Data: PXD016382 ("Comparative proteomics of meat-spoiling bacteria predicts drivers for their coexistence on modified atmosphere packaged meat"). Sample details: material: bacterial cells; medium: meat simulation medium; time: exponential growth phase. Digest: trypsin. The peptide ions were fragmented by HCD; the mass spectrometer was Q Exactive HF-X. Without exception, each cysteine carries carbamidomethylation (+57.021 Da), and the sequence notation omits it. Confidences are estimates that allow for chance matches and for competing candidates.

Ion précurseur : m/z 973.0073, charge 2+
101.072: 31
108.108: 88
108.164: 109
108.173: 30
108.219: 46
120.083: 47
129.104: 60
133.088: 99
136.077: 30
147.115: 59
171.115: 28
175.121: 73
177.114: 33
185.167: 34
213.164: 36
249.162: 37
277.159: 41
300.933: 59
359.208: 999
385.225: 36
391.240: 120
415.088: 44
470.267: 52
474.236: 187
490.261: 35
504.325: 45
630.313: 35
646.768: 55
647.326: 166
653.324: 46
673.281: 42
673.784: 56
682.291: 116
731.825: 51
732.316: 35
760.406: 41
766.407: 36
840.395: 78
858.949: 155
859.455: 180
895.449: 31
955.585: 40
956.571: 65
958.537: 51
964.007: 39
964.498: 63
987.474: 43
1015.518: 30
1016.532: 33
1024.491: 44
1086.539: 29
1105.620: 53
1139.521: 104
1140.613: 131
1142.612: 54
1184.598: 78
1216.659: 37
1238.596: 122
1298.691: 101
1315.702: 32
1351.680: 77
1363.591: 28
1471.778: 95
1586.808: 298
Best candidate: IDRFDIVVFPGPDDPSR
Posterior probability: 0.99
Theoretical neutral mass: 1943.9741 Da | Intensity explained: 53% | Bonds covered: 10 of 16 | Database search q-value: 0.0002
Ions assigned:
101.072: 31 <?>
108.108: 88 <?>
108.164: 109 <?>
108.173: 30 <?>
108.219: 46 <?>
120.083: 47 <imm. F>
129.104: 60 <?>
133.088: 99 <?>
136.077: 30 <?>
147.115: 59 <?>
171.115: 28 <?>
175.121: 73 <y_1>
177.114: 33 <?>
185.167: 34 <int. IV-CO>
213.164: 36 <int. IV>
249.162: 37 <?>
277.159: 41 <?>
300.933: 59 <?>
359.208: 999 <y_3>
385.225: 36 <b_3>
391.240: 120 <?>
415.088: 44 <?>
470.267: 52 <?>
474.236: 187 <y_4>
490.261: 35 <?>
504.325: 45 <?>
630.313: 35 <?>
646.768: 55 <?>
647.326: 166 <b_5>
653.324: 46 <?>
673.281: 42 <?>
673.784: 56 <?>
682.291: 116 <?>
731.825: 51 <?>
732.316: 35 <?>
760.406: 41 <b_6>
766.407: 36 <?>
840.395: 78 <y_8>
858.949: 155 <y_15++>
859.455: 180 <y_15++ isotope>
895.449: 31 <?>
955.585: 40 <?>
956.571: 65 <?>
958.537: 51 <?>
964.007: 39 <precursor-H2O++>
964.498: 63 <precursor-NH3++>
987.474: 43 <y_9>
1015.518: 30 <?>
1016.532: 33 <?>
1024.491: 44 <?>
1086.539: 29 <y_10>
1105.620: 53 <b_9>
1139.521: 104 <?>
1140.613: 131 <?>
1142.612: 54 <?>
1184.598: 78 <?>
1216.659: 37 <?>
1238.596: 122 <?>
1298.691: 101 <y_12>
1315.702: 32 <?>
1351.680: 77 <?>
1363.591: 28 <?>
1471.778: 95 <b_13>
1586.808: 298 <b_14>